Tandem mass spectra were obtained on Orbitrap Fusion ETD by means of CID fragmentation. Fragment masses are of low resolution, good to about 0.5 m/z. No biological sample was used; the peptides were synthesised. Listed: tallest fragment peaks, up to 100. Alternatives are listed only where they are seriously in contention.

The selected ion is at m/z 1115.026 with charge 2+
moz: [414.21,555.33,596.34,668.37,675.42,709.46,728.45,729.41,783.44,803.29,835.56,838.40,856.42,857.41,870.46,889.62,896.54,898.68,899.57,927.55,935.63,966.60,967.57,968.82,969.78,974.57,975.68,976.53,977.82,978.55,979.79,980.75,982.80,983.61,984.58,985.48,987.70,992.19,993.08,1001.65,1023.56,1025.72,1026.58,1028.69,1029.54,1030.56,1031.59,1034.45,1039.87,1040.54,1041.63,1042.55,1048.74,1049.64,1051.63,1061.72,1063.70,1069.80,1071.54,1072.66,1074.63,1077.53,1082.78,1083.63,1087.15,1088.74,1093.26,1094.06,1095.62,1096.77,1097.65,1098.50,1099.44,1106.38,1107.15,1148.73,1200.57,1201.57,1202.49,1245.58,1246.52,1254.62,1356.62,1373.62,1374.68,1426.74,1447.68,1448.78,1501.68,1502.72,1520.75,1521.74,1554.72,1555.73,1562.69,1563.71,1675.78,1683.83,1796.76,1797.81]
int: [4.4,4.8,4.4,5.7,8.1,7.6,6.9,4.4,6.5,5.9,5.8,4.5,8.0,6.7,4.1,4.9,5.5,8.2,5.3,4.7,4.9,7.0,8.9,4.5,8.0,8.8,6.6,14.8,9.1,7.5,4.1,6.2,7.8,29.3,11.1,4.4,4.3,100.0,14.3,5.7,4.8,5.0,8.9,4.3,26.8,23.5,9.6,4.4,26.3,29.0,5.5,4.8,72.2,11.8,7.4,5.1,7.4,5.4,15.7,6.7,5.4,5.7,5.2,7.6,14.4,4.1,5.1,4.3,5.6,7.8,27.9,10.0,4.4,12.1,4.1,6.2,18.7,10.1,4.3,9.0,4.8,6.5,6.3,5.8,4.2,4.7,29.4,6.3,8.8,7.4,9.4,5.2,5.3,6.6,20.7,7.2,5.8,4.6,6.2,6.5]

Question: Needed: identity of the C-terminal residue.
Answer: D = aspartate.

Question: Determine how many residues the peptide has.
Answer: Its length is 18 residues.

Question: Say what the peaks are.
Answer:
b5+ 596.34
y5+ 675.42
b6+ 709.46
y6+ 803.29
b7-H2O+ 838.40
b7+ 856.42
b8-H2O+ 966.60
b8-NH3+ 967.57
b16++ 992.19
y8+ 1029.54
b17++ or y17-H2O++ 1048.74
b9-H2O+ 1095.62
parent-H2O++ 1106.38
b10+ 1200.57
b10+ isotope 1201.57
y10+ 1245.58
y10+ isotope 1246.52
y11-NH3+ 1356.62
y11+ 1373.62
y11+ isotope 1374.68
b12+ 1426.74
y12+ 1520.75
y12+ isotope 1521.74
b13+ 1554.72

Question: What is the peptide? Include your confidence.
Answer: {"DYFGLLFQESPEQKNWLD": 0.99}

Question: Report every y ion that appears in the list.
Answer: y5, y6, y8, y10, y11 and y12.

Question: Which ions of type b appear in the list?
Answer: b5, b6, b7, b10, b12, b13 and b16.

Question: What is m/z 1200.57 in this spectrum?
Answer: The signal at m/z 1200.57 corresponds to b10+, namely the first 10 residues (DYFGLLFQES), charge 1+.